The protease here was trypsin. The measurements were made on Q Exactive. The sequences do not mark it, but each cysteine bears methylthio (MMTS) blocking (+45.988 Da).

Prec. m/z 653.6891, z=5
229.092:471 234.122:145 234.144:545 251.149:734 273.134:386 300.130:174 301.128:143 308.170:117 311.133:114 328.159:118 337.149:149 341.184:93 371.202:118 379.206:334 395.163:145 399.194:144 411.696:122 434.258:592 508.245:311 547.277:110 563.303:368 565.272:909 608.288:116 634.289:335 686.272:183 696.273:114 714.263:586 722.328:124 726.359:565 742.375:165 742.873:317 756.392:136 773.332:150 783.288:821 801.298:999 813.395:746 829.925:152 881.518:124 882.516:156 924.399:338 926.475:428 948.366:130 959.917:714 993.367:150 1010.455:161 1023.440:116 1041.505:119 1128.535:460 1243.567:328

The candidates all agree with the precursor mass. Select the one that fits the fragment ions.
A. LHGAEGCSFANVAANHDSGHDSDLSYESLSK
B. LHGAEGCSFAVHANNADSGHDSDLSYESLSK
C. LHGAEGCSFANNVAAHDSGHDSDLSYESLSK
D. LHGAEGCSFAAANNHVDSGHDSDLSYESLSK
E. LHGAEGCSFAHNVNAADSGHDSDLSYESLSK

The peptide is LHGAEGCSFANNVAAHDSGHDSDLSYESLSK (C). Matching b and y ions: 17 for A, 17 for B, 19 for C, 17 for D and 17 for E.

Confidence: probable
Fragment ions:
229.092	int. NN
234.144	y2
251.149	b2
300.130	int. ANN
308.170	b3
328.159	int. NNV
379.206	b4
395.163	int. HGAE
399.194	int. ANNV
434.258	y4
508.245	b5
563.303	y5
565.272	b6
686.272	a7
714.263	b7
726.359	y6
783.288	b8-H2O
801.298	b8
813.395	y7
924.399	y17++
926.475	y8
948.366	b9
959.917	y18++
1041.505	y9
1128.535	y10
1243.567	y11